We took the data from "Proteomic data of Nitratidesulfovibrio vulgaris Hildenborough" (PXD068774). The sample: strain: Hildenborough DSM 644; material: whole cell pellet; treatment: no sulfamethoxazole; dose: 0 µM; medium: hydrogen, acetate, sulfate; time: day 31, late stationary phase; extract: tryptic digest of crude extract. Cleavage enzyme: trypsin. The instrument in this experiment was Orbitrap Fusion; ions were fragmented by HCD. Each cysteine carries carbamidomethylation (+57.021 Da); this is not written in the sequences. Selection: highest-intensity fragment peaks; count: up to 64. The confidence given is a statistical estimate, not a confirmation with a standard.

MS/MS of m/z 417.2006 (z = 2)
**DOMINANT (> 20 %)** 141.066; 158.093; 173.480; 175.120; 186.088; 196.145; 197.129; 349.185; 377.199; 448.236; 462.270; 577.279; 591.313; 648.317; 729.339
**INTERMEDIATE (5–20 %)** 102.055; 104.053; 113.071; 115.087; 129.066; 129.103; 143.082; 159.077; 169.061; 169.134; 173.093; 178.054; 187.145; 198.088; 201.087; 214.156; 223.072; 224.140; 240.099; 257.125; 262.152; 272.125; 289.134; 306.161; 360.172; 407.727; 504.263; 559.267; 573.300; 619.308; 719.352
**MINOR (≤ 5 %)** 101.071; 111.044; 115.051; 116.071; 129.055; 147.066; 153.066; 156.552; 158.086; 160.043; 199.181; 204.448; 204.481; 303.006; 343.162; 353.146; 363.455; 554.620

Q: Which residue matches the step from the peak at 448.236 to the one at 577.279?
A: The two peaks differ by 129.043; this matches glutamate (E), residue mass 129.043.

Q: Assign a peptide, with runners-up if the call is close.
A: NAAEAAMR (secure, 99%)

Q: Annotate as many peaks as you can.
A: 102.055 immonium E, 104.053 immonium M, 115.087 int. AA-CO, 143.082 int. AA, 158.093 a2, 169.061 b2-NH3, 173.093 int. AE-CO, 175.120 y1, 186.088 b2, 201.087 int. AE, 240.099 b3-NH3, 257.125 b3, 272.125 int. AAE, 289.134 y2-NH3, 306.161 y2, 343.162 int. AAEA, 377.199 y3, 448.236 y4, 559.267 y5-H2O, 577.279 y5, 648.317 y6, 719.352 y7